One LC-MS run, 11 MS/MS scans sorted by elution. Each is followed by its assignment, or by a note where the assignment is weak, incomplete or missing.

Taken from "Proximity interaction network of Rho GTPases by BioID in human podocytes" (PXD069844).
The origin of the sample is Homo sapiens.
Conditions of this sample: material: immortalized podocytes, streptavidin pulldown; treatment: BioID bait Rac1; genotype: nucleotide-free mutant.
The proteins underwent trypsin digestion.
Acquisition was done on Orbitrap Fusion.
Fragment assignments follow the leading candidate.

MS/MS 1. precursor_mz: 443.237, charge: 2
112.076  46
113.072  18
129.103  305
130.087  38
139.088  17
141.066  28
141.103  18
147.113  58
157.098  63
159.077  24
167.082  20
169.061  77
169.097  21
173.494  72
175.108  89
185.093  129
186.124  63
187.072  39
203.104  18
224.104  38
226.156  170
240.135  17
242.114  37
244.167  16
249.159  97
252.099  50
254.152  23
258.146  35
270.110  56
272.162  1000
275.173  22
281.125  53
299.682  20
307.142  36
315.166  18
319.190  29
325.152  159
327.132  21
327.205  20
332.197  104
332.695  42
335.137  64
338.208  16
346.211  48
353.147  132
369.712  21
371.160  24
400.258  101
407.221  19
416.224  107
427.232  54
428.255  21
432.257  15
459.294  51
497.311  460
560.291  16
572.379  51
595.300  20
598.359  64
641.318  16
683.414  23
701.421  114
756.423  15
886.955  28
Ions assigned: 129.103 -> y1-H2O, 130.087 -> y1-NH3, 147.113 -> y1, 159.077 -> a2, 169.061 -> b2-H2O, 187.072 -> b2, 226.156 -> y2-H2O, 244.167 -> y2, 249.159 -> y4 2+, 270.110 -> b3-H2O, 299.682 -> y5 2+, 369.712 -> y7-H2O 2+, 371.160 -> b4-H2O, 400.258 -> y3, 497.311 -> y4, 598.359 -> y5, 756.423 -> y7
Peptide matches:
1. EGTTPK(fo)PK, probability 0.75
Measured neutral mass: 884.459 Da

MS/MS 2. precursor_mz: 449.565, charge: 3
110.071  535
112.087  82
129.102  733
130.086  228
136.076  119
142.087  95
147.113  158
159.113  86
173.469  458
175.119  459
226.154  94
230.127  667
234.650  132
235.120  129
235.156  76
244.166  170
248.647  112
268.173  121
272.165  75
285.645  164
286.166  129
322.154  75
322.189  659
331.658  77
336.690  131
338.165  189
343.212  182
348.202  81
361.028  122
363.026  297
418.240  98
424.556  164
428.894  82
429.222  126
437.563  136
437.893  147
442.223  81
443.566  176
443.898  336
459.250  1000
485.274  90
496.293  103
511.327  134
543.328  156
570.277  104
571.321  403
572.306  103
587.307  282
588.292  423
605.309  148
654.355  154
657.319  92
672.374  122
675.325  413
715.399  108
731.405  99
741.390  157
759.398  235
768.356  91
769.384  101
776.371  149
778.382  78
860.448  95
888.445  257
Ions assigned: 110.071 -> immonium H, 112.087 -> immonium R-NH3, 159.113 -> a1, 175.119 -> y1, 230.127 -> y3 2+, 285.645 -> y4-H2O 2+, 286.166 -> b4 2+, 322.189 -> y2, 336.690 -> b5 2+, 338.165 -> y5 2+, 343.212 -> b2, 442.223 -> y3-NH3, 443.566 -> precursor-H2O 3+, 443.898 -> precursor-NH3 3+, 459.250 -> y3, 543.328 -> a4, 570.277 -> y4-H2O, 571.321 -> b4, 588.292 -> y4, 654.355 -> b5-H2O, 657.319 -> y5-H2O, 672.374 -> b5, 675.325 -> y5, 731.405 -> a6, 741.390 -> b6-H2O, 759.398 -> b6, 776.371 -> y6, 860.448 -> a7, 888.445 -> b7
Peptide matches:
1. K(cm)RVETSEHFR, probability 0.30
Measured neutral mass: 1345.673 Da

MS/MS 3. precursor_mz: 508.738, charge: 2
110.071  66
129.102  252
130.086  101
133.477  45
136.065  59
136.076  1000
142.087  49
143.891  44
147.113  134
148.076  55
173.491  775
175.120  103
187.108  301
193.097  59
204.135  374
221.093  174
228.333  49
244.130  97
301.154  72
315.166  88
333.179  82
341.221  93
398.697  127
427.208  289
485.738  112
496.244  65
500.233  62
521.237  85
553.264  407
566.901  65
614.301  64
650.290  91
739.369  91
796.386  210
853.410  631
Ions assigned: 129.102 -> y1-H2O, 130.086 -> y1-NH3, 136.076 -> immonium Y, 147.113 -> y1, 187.108 -> y2-NH3, 193.097 -> a2, 204.135 -> y2, 221.093 -> b2, 244.130 -> GK(cm) internal, 301.154 -> GGK(cm) internal, 315.166 -> y3-H2O, 333.179 -> y3, 398.697 -> y7 2+, 427.208 -> y8 2+, 496.244 -> y4, 500.233 -> precursor-NH3 2+, 521.237 -> b5, 553.264 -> y5, 739.369 -> y6, 796.386 -> y7, 853.410 -> y8
Peptide matches:
1. YGGK(cm)GYEGK, probability 0.75
Measured neutral mass: 1015.461 Da

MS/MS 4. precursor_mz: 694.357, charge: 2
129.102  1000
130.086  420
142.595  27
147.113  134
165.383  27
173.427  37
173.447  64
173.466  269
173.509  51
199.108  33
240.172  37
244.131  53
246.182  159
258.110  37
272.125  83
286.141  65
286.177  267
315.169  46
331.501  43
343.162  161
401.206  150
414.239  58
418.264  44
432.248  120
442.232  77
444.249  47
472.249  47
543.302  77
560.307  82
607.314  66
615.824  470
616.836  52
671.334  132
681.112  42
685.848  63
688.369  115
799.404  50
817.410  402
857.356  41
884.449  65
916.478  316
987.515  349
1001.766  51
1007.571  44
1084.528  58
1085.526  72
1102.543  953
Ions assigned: 129.102 -> y1-H2O, 130.086 -> y1-NH3, 147.113 -> y1, 246.182 -> y2, 258.110 -> EQ internal, 286.141 -> DAV internal, 286.177 -> b2, 401.206 -> b3, 414.239 -> y4-H2O, 432.248 -> y4, 560.307 -> y5, 671.334 -> y6-NH3, 685.848 -> precursor-NH3 2+, 688.369 -> y6, 799.404 -> y7-H2O, 817.410 -> y7, 916.478 -> y8, 987.515 -> y9, 1084.528 -> y10-H2O, 1085.526 -> y10-NH3, 1102.543 -> y10
Peptide matches:
1. VK(cm)DAVEQQGEVK, probability 0.55
Measured neutral mass: 1386.699 Da

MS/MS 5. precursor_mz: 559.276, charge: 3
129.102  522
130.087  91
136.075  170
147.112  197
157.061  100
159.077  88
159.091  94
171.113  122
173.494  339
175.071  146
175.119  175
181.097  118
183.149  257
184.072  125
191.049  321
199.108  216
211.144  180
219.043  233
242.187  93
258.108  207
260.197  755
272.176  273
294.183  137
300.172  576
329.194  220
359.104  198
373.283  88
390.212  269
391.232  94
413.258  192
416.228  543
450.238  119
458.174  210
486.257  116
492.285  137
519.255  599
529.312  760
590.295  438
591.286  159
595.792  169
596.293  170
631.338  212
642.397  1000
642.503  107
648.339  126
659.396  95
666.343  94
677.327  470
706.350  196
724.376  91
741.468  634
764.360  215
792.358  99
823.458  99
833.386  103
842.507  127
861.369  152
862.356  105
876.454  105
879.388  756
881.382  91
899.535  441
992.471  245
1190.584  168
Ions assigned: 157.061 -> b2-H2O, 175.071 -> b2, 175.119 -> y1, 258.108 -> b3-H2O, 390.212 -> y3, 486.257 -> b5, 519.255 -> y4, 590.295 -> y5, 595.792 -> y11 2+, 596.293 -> y11 2+ iso1, 666.343 -> b7-H2O, 677.327 -> y6, 764.360 -> y7, 861.369 -> y8-H2O, 862.356 -> y8-NH3, 879.388 -> y8, 992.471 -> y9, 1190.584 -> y11
Peptide matches:
1. SSTPLPTIS(fo)SSAENTR, probability 0.70
2. SSTPLPTISS(fo)SAENTR, probability 0.15
Organism: Homo sapiens | Measured neutral mass: 1674.806 Da

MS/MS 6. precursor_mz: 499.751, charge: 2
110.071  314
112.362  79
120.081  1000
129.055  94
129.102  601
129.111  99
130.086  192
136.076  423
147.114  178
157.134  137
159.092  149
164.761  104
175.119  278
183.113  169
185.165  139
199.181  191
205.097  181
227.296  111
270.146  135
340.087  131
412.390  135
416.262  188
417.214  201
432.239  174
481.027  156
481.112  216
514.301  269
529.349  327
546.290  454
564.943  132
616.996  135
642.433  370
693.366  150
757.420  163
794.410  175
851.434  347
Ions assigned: 120.081 -> immonium F, 129.102 -> y1-H2O, 130.086 -> y1-NH3, 147.114 -> y1, 205.097 -> b2, 417.214 -> y9-H2O 2+, 432.239 -> y4, 546.290 -> y6, 693.366 -> y7, 794.410 -> y8, 851.434 -> y9
Peptide matches:
1. FGTFGGLGS(fo)K, probability 0.85
Calculated monoisotopic mass: 997.4869 Da | Organism: Homo sapiens | Measured neutral mass: 997.487 Da

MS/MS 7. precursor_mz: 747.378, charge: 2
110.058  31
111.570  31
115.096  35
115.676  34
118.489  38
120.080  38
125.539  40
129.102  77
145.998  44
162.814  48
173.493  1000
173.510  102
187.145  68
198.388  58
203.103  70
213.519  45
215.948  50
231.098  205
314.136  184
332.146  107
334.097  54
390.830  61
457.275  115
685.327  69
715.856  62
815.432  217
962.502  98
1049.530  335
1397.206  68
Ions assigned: 120.080 -> immonium F, 129.102 -> y1-H2O, 203.103 -> a2, 231.098 -> b2, 314.136 -> b3-H2O, 332.146 -> b3, 457.275 -> y5, 815.432 -> y9, 962.502 -> y10, 1049.530 -> y11
Peptide matches:
1. TETISFGS(fo)VSPGGVK, probability 0.20
2. TETISFGSVS(fo)PGGVK, probability 0.20
Measured neutral mass: 1492.741 Da

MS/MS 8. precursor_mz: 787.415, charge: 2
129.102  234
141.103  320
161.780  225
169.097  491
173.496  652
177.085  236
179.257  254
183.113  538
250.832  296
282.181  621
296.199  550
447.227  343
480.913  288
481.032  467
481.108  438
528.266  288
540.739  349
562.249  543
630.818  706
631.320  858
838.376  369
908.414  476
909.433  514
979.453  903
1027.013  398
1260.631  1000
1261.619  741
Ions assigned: 129.102 -> y1-H2O, 183.113 -> b2-H2O, 282.181 -> IPA internal, 296.199 -> b3-H2O, 447.227 -> y4, 562.249 -> y5, 630.818 -> y12 2+, 631.320 -> y12 2+ iso1, 908.414 -> y8, 979.453 -> y9, 1260.631 -> y12
Peptide matches:
1. VTIPALAAQFN(deam)GNEK, probability 0.85
Calculated monoisotopic mass: 1572.8148 Da | Organism: Homo sapiens | Measured neutral mass: 1572.815 Da

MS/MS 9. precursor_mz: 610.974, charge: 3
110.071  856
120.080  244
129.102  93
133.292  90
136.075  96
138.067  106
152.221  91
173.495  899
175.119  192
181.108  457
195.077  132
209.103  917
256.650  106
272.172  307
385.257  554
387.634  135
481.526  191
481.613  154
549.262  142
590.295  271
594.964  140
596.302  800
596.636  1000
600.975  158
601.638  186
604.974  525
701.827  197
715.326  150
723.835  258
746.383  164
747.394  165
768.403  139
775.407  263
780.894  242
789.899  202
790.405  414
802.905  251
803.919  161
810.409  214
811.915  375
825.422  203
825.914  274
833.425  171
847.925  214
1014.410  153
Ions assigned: no ion series assigned
Peptide matches: unknown
Measured neutral mass: 1829.900 Da

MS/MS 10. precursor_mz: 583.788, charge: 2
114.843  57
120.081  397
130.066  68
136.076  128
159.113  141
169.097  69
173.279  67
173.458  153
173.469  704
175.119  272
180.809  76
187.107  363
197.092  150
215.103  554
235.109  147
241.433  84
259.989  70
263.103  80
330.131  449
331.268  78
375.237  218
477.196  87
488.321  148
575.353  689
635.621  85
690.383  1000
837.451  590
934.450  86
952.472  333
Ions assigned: 120.081 -> immonium F, 175.119 -> y1, 187.107 -> a2, 197.092 -> b2-H2O, 215.103 -> b2, 235.109 -> DF-CO internal, 263.103 -> DF internal, 330.131 -> b3, 375.237 -> y3, 477.196 -> b4, 488.321 -> y4, 575.353 -> y5, 690.383 -> y6, 837.451 -> y7, 952.472 -> y8
Peptide matches:
1. (fo)-SVDFDSLTVR, probability 0.85
2. S(fo)VDFDSLTVR, probability 0.05
Calculated monoisotopic mass: 1165.5615 Da | Organism: Homo sapiens | Measured neutral mass: 1165.561 Da

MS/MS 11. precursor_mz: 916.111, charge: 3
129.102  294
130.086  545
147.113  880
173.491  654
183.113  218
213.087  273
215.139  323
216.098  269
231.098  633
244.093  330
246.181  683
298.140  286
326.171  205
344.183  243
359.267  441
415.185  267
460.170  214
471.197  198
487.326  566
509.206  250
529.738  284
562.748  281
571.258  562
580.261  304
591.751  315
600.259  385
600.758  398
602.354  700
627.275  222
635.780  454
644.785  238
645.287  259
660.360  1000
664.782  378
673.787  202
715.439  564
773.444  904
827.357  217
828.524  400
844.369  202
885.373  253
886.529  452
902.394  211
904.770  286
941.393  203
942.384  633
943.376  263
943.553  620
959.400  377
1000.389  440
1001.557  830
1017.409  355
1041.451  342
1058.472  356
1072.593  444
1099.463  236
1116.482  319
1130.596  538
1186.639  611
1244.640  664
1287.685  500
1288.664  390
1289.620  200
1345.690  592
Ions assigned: no ion series assigned
Peptide matches: none found
Measured neutral mass: 2745.311 Da